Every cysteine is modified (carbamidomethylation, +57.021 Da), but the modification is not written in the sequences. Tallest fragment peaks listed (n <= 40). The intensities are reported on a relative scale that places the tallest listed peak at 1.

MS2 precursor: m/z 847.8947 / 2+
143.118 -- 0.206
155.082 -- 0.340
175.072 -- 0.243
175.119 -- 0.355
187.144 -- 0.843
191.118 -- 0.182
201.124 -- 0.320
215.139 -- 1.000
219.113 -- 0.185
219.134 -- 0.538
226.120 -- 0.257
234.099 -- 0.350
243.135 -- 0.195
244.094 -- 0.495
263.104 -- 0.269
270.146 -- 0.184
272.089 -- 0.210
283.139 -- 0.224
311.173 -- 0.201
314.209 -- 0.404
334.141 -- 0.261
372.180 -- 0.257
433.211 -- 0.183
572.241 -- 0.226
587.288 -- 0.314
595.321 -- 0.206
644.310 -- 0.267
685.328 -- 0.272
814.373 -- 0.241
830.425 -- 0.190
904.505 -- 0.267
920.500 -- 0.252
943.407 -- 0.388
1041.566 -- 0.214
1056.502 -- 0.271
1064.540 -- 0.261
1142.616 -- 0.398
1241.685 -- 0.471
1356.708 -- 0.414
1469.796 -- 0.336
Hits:
  GADQAELEEIAFDSSL, probability 90%
Mods: none
Calculated mass: 1693.7683 Da
Precursor mass error: +3.9 ppm
Matched intensity: 24%
Taxon: Homo sapiens
Measured neutral mass: 1693.775 Da
Specificity: one end was not made by the enzyme
Order not fixed by the main ion series: G1-D3, Q4-E6, A11-S14, S15-L16
Labelled peaks:
219.134	y2+
244.094	b3+
572.241	b6+
685.328	b7+
814.373	b8+
943.407	b9+
1056.502	b10+
201.124	y2-H2O+
372.180	internal ELE

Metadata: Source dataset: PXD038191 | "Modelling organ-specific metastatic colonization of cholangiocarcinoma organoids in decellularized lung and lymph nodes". The biological material was derived from Homo sapiens. Decellularized scaffolds homogenized, reduced, alkylated, PNGase F and trypsin digested, C18 stage-tip desalted; nanoLC 90 min gradient, Orbitrap Fusion Lumos, HCD data-dependent acquisition, label-free. Experimental condition: material: decellularized lung tissue. The digesting enzyme was trypsin. Instrument used: Orbitrap Fusion Lumos. Fragmentation used: HCD.